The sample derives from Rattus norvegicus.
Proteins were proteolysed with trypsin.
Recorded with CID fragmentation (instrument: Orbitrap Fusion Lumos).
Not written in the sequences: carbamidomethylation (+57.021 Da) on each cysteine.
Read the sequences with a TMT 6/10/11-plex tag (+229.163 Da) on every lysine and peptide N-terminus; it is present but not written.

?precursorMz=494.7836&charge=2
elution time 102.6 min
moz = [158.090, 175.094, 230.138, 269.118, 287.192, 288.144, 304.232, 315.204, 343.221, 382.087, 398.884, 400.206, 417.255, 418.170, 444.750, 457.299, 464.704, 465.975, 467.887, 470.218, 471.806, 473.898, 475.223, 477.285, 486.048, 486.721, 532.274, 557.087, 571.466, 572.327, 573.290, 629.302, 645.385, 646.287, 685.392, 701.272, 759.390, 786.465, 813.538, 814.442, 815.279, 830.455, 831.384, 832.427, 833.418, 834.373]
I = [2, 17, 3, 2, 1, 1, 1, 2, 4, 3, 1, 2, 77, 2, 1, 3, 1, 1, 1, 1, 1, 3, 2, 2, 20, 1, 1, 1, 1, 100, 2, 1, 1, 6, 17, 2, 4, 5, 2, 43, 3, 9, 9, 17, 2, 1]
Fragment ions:
532.274  y4
287.192  b1 +G
457.299  b3 +GI
572.327  b4 +D
814.442  b6 +IE
158.090  y1-NH3
786.465  a6
Ranking:
#1 GGIDIER (prob. 0.50)
#2 GGIDLER (prob. 0.50)